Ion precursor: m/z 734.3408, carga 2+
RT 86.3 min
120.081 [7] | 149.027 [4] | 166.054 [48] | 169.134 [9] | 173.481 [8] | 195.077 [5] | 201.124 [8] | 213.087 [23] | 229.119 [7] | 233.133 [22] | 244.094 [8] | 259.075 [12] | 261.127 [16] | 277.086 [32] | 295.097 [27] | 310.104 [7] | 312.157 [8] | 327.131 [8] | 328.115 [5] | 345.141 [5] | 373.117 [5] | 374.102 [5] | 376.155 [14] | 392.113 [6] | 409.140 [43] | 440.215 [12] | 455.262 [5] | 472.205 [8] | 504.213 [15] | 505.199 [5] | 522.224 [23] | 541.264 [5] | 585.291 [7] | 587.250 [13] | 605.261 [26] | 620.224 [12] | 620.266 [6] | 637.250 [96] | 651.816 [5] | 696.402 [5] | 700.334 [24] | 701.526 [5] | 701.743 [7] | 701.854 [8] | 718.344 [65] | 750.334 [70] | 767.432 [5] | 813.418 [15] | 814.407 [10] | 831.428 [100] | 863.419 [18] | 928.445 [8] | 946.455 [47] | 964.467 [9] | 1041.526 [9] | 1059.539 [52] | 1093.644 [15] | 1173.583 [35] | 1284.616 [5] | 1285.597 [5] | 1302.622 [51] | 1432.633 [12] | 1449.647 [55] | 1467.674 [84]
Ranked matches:
  TECITGLLDVQEM[Oxidation], leaning, 70%
  TECITGLDLVQEM[Oxidation], doubtful, 5%
  something else, doubtful, 25%
Two adjacent residues could be the other way round.
Precursor neutral mass: 1466.667 Da
Peaks accounted for (best match):
| m/z | ion |
|---|---|
| 166.054 | y1+ |
| 201.124 | internal LD-CO |
| 213.087 | b2-H2O+ |
| 229.119 | internal LD |
| 277.086 | y2-H2O+ |
| 295.097 | y2+ |
| 472.205 | internal DVQE |
| 504.213 | y4-H2O+ |
| 505.199 | y4-NH3+ |
| 522.224 | y4+ |
| 587.250 | b6-H2O+ |
| 605.261 | b6+ |
| 620.224 | y5-NH3+ |
| 637.250 | y5+ |
| 700.334 | b7-H2O+ |
| 718.344 | b7+ |
| 750.334 | y6+ |
| 813.418 | b8-H2O+ |
| 831.428 | b8+ |
| 863.419 | y7+ |
| 928.445 | b9-H2O+ |
| 946.455 | b9+ |
| 1173.583 | b11+ |
| 1284.616 | b12-H2O+ |
| 1285.597 | b12-NH3+ |
| 1302.622 | b12+ |
| 1467.674 | precursor+ |

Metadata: Sample organism: Homo sapiens. Conditions of this sample: run type: fraction series; strain: SK-N-MC expressing HLA-A*02:01; material: cells; health: Ewing sarcoma; treatment: untreated; extract: HLA class I peptides (bb7.2 immunoprecipitation); fraction: 6. Protease digestion: not performed. The spectra were recorded on Orbitrap Fusion.